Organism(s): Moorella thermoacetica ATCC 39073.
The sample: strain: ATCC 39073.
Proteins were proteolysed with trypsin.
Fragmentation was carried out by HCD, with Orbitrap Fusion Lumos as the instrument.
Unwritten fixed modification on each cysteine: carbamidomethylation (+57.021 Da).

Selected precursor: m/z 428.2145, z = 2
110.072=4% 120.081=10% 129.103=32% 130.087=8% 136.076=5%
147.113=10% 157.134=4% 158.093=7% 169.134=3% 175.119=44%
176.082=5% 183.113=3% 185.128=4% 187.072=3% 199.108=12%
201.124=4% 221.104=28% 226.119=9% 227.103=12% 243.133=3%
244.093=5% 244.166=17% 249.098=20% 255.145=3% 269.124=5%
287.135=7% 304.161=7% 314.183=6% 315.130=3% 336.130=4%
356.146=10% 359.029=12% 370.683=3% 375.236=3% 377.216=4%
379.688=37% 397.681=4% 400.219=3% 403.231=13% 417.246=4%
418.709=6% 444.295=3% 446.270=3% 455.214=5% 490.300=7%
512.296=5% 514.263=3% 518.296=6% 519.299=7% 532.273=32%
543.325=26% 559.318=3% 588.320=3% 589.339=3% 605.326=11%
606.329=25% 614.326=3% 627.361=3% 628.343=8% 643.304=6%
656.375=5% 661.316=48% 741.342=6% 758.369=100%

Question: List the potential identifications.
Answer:
1. PPEEVER (prob. 0.99)

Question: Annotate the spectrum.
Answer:
mz,ion
758.37,y6
661.32,y5
175.12,y1
379.69,y6^2
532.27,y4
403.23,y3
199.11,internal-PE-CO
227.10,internal-PE
356.15,internal-PEE
287.14,y2-NH3
158.09,y1-NH3
304.16,y2
741.34,y6-NH3
643.30,y5-H2O
455.21,internal-PEEV
514.26,y4-H2O
370.68,y6-H2O^2

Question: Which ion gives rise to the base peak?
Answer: The ion y6 accounts for m/z 758.369: the last 6 residues (PEEVER), charge 1+.

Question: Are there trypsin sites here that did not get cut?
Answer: No site was missed.